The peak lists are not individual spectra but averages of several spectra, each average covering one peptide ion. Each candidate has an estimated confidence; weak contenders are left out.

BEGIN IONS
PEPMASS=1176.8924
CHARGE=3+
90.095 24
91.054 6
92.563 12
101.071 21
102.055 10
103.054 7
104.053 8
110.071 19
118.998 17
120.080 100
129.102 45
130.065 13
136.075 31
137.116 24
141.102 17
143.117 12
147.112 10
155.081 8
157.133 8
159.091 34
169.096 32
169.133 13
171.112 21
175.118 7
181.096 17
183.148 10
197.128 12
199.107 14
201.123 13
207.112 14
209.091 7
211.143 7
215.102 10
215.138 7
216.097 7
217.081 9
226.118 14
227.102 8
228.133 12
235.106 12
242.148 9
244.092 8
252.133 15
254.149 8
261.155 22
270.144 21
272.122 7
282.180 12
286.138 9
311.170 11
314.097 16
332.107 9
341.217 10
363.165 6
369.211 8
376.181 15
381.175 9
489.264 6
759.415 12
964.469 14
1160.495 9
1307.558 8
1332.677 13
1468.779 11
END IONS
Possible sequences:
1) KPVNSWTCEDFLAVDESFQPTAVGFAEALN(deam)NK, 80%
2) KPVNSWTCEDFLAVDESFQPTAVGFAEALNN(deam)K, 5%
The peaks do not settle the modification site.
Protein match: Acid stress chaperone HdeA (hdeA, P0AES9)
Residues: 32-63
Fragment ions (top candidate): 101.071 is imm(Q) | 102.055 is imm(E) | 120.080 is imm(F) | 129.102 is y(1)-H2O | 147.112 is y(1) | 159.091 is imm(W) | 228.133 is internal AVG | 252.133 is internal PTA-H2O | 261.155 is y(2) | 270.144 is internal PTA | 272.122 is internal AEA | 286.138 is internal AVD | 311.170 is internal PVN | 314.097 is internal DES-H2O | 332.107 is internal DES | 363.165 is internal SFQ | 369.211 is internal PTAV | 376.181 is y(3) | 489.264 is y(4) | 964.469 is y(9) | 1160.495 is b(10) | 1307.558 is b(11) | 1332.677 is y(13)

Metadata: The sample was sourced from Escherichia coli. Spectra were acquired by HCD fragmentation.